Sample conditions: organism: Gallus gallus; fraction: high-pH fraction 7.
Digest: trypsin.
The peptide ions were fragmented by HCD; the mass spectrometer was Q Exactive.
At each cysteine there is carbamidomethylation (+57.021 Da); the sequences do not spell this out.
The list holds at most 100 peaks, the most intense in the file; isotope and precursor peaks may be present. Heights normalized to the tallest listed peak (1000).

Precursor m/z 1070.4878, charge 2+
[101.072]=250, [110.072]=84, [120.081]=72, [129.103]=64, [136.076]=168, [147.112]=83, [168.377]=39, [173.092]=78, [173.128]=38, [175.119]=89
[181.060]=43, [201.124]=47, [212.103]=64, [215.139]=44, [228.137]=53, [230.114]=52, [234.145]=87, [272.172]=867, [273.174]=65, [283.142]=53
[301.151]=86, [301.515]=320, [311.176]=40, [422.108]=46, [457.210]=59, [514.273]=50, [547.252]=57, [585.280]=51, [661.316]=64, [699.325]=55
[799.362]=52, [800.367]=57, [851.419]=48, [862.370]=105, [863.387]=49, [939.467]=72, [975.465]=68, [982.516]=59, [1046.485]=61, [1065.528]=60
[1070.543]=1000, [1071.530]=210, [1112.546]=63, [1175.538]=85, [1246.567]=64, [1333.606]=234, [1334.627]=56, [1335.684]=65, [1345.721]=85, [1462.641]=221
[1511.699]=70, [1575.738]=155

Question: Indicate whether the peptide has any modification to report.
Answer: Yep: oxidation on M17.

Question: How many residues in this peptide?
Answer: It contains 18 residues.

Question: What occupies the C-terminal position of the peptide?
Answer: Lysine, written K.

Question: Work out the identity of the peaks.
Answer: y1 +K 147.112, y3 +YM(+15.99) 457.210, y4 +Q 585.280, y5 +N 699.325, y6 +Y 862.370, y7 +L 975.465, y8 +A 1046.485, y9 +E 1175.538, y10 +A 1246.567, y11 +S 1333.606, y12 +E 1462.641, y13 +L 1575.738, b2 +TA 173.092, b3 +Q 301.151, y1-H2O 129.103, b3-H2O 283.142, b5-H2O 547.252, b6-NH3 661.316, Imm-Q 101.072, Imm-Y 136.076

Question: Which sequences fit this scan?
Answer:
1. TAQTYLESAEALYNQYM(+15.99)K - fairly confident, 90%

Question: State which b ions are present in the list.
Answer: b2 and b3.

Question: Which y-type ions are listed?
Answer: y1, y3, y4, y5, y6, y7, y8, y9, y10, y11, y12 and y13.